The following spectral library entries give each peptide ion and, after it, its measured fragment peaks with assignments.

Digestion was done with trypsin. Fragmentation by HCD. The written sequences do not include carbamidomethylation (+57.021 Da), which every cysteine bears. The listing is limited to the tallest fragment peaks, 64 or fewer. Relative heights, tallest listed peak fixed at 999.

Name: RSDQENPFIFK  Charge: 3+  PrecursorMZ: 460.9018
(101.07 98) = imm. Q
(102.06 515) = imm. E
(104.05 127)
(110.07 55)
(112.09 91) = imm. R-NH3
(120.08 803) = imm. F
(129.10 756) = y1-H2O
(130.09 364) = y1-NH3
(133.09 74)
(136.08 280)
(147.11 507) = y1
(157.06 62)
(167.08 54)
(175.12 114)
(181.06 76)
(187.14 218)
(195.08 66)
(197.13 68)
(212.10 71) = internal NP
(217.13 397) = internal PF-CO
(222.09 69)
(226.08 82)
(233.16 179) = internal FI-CO
(241.08 73)
(244.14 150) = b2
(244.17 99)
(245.13 672) = internal PF
(249.16 62)
(251.10 70)
(254.12 112)
(261.16 101) = internal FI
(267.12 145)
(271.15 88)
(276.17 86) = y2-H2O
(286.18 66)
(287.18 82)
(294.18 509) = y2
(316.62 55)
(325.11 61)
(326.20 87) = y5^2
(342.14 121) = b3-NH3
(358.21 197) = internal PFI
(359.17 999) = b3
(366.19 67)
(376.19 325)
(407.27 126) = y3
(459.23 79) = a4
(469.21 75) = b4-H2O
(470.20 80) = b4-NH3
(487.22 432) = b4
(515.27 109)
(554.33 127) = y4
(571.24 54)
(588.27 191) = a5
(599.24 55) = b5-NH3
(600.36 124)
(616.27 232) = b5
(628.36 125)
(633.29 53)
(651.39 208) = y5
(664.38 49)
(713.29 51) = b6-NH3
(730.31 135) = b6
(747.43 85)
Conf.: 99%